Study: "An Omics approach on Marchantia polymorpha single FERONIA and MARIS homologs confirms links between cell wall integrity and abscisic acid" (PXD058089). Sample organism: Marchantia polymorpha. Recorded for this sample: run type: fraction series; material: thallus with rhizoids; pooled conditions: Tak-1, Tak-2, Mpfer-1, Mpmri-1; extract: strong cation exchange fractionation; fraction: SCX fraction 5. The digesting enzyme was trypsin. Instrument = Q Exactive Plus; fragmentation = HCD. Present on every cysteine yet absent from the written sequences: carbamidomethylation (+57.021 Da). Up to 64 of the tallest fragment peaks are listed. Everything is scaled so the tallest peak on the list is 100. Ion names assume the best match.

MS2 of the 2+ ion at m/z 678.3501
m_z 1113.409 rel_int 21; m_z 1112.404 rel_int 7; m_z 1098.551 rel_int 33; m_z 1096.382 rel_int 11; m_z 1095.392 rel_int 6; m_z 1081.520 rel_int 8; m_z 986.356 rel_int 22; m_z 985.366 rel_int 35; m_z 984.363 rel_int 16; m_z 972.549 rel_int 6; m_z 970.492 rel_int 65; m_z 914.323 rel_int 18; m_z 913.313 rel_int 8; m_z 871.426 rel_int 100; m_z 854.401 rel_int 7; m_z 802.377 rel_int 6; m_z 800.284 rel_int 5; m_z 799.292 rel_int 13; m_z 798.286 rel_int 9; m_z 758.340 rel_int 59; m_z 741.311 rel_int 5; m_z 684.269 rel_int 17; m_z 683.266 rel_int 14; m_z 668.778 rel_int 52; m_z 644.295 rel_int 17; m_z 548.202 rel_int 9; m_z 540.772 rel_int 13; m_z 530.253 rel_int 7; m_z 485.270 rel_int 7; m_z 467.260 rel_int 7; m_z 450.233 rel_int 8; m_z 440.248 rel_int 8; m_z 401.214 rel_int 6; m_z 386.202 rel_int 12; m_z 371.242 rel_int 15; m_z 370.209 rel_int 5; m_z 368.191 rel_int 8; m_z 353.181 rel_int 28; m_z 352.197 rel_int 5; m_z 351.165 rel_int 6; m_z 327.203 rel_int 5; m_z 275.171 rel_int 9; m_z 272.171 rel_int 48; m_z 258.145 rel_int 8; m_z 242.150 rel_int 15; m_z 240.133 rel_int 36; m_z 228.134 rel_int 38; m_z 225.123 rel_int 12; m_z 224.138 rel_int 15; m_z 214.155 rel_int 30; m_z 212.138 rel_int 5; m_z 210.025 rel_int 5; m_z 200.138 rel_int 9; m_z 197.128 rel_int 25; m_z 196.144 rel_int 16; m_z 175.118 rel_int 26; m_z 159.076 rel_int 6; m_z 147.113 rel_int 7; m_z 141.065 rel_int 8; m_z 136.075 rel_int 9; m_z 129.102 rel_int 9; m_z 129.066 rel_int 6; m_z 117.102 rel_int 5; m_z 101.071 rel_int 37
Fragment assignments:
175.118  y1+ +R
272.171  y2+ +P
401.214  y3+ +E
530.253  y4+ +E
644.295  y5+ +N
758.340  y6+ +N
871.426  y7+ +I
970.492  y8+ +V
1098.551  y9+ +Q
159.076  b2+ +GT
258.145  b3+ +V
386.202  b4+ +Q
485.270  b5+ +V
741.311  y6-NH3+
854.401  y7-NH3+
1081.520  y9-NH3+
540.772  y9-H2O++
141.065  b2-H2O+
240.133  b3-H2O+
368.191  b4-H2O+
467.260  b5-H2O+
200.138  internal VQ-CO
228.134  internal VQ
327.203  internal VQV
101.071  imm(Q)
Ranked matches:
* GTVQVINNEEPR	high
Theoretical neutral mass: 1354.6841 Da
Cleavages seen: 10 of 11